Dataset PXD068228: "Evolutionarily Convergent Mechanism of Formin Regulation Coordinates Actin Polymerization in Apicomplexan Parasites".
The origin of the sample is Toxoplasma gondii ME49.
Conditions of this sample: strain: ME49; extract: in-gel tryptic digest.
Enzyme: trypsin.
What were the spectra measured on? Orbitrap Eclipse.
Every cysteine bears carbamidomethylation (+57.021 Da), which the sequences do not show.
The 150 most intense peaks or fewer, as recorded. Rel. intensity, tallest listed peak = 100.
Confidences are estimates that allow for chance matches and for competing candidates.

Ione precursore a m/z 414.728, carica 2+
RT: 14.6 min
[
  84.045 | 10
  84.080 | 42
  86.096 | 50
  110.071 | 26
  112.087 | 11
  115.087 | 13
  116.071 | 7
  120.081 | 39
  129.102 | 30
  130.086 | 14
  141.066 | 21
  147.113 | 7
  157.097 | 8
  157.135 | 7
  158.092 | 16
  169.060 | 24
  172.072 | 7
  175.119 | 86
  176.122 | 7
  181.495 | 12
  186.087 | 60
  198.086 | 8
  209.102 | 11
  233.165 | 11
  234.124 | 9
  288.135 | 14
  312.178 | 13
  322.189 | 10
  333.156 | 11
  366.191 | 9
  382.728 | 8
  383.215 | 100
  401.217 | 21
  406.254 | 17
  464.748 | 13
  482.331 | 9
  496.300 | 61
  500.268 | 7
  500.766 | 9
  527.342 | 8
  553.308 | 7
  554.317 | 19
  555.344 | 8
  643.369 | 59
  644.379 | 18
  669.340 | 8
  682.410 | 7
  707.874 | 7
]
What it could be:
* ANFIAHR (confidence 99%)
Formula: C37H57N13O9 | Theoretical neutral mass: 827.4402 Da | Share of listed intensity explained: 61% | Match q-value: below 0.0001 | Source protein: EF-hand domain-containing protein (TGME49_230350, A0A125YWX8) | Protein's organism: Toxoplasma gondii | Stretches of unproven order: A1-N2
Marked peaks: 86.096 = immonium L/I; 110.071 = immonium H; 112.087 = immonium R-NH3; 120.081 = immonium F; 158.092 = a2; 169.060 = b2-NH3; 175.119 = y1; 176.122 = y1 iso1; 186.087 = b2; 209.102 = internal AH; 312.178 = y2; 322.189 = y5²⁺; 333.156 = b3; 366.191 = y3-NH3; 383.215 = y3; 496.300 = y4; 643.369 = y5